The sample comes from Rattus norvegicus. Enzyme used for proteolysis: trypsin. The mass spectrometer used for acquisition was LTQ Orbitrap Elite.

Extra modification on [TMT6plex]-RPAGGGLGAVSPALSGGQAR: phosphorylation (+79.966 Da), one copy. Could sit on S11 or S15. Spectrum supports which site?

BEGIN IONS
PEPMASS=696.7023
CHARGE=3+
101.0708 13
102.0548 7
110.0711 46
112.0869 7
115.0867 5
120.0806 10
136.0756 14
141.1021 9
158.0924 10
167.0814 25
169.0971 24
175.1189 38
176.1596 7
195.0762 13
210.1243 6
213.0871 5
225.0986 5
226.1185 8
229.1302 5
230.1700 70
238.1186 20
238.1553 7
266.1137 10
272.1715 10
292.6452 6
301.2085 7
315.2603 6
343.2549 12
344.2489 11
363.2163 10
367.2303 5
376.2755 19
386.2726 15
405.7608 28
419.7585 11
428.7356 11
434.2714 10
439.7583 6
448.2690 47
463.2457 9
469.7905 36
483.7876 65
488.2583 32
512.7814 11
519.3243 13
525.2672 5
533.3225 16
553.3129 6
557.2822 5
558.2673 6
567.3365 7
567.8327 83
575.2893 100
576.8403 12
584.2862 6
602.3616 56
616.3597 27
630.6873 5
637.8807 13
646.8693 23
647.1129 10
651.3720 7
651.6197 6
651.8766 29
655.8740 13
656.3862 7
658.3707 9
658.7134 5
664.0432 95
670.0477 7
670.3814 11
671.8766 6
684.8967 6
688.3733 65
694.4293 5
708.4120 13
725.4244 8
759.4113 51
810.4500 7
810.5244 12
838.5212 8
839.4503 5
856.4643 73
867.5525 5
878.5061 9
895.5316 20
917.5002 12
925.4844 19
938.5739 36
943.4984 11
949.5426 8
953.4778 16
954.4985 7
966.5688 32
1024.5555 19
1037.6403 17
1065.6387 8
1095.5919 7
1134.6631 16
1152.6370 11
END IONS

The modified residue is S11: [TMT6plex]-RPAGGGLGAVS[Phospho]PALSGGQAR. There is a fit between y6+ at 575.2893, y7+ at 688.3733 and y9+ at 856.4643 and S11, and none between y6+ at 575.2893, y7+ at 688.3733 and y9+ at 856.4643 and S15.

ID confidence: 0.99
Assigned peaks: 575.2893 (y6+), 664.0432 (prec-H3PO4+++), 567.8327 (b11-H3PO4++), 856.4643 (y9+), 230.1700 (whole tag), 483.7876 (b9++), 688.3733 (y7+), 759.4113 (y8+), 448.2690 (b8++), 175.1189 (y1+), 938.5739 (a9+), 488.2583 (y5+), 966.5688 (b9+), 651.8766 (b13-H3PO4++), 616.3597 (b12-H3PO4++), 169.0971 (int. PA), 895.5316 (b8+), 925.4844 (y10-H3PO4+), 1024.5555 (y11-H3PO4+), 1037.6403 (a10+), 533.3225 (b10++), 1134.6631 (b11-H3PO4+), 386.2726 (b1+), 101.0708 (imm Q), 428.7356 (y9++), 512.7814 (y11-H3PO4++), 419.7585 (b7++), 158.0924 (y1-NH3+), 363.2163 (b6++), 141.1021 (int. PA-CO), 463.2457 (y10-H3PO4++), 878.5061 (b8-NH3+), 949.5426 (b9-NH3+), 226.1185 (int. PAG), 1065.6387 (b10+), 725.4244 (b6+), 1095.5919 (y12-H3PO4+), 112.0869 (imm R-NH3), 651.3720 (b5-NH3+), 439.7583 (b8-NH3++), 558.2673 (y6-NH3+), 229.1302 (y2-NH3+), 557.2822 (y6-H2O+)